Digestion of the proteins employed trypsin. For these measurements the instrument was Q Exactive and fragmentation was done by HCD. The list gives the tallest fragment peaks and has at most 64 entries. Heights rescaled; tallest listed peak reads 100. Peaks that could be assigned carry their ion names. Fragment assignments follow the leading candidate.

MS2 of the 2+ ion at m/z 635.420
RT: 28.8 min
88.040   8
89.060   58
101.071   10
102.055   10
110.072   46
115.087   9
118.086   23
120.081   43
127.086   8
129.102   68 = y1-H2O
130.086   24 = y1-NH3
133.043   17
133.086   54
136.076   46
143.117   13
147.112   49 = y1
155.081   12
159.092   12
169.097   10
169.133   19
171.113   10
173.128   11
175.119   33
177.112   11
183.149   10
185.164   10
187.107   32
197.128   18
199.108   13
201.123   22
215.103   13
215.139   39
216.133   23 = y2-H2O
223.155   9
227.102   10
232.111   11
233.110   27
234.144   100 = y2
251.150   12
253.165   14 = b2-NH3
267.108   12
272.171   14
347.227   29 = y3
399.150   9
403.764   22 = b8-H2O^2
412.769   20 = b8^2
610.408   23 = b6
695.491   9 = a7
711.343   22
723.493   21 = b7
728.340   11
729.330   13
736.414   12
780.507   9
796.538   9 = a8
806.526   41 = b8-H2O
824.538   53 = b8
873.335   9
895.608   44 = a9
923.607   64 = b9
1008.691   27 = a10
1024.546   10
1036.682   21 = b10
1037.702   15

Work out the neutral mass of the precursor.
Take the m/z, subtract 1.00728, multiply what remains by 2, and you get 1268.825 Da.

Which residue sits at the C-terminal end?
Lysine (K).

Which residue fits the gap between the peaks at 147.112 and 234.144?
That is a gap of 87.032, so it matches serine (S) (residue mass 87.032).

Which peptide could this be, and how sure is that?
IRAVGLLTVISK (firm)

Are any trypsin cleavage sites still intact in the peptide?
1, namely after R2.

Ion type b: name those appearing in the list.
b6, b7, b8, b9 and b10.

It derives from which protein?
Prostate stem cell antigen (PSCA, O43653), residues 44 to 55.

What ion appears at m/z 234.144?
That peak, m/z 234.144, is y2: the last 2 residues (SK), charge 1+.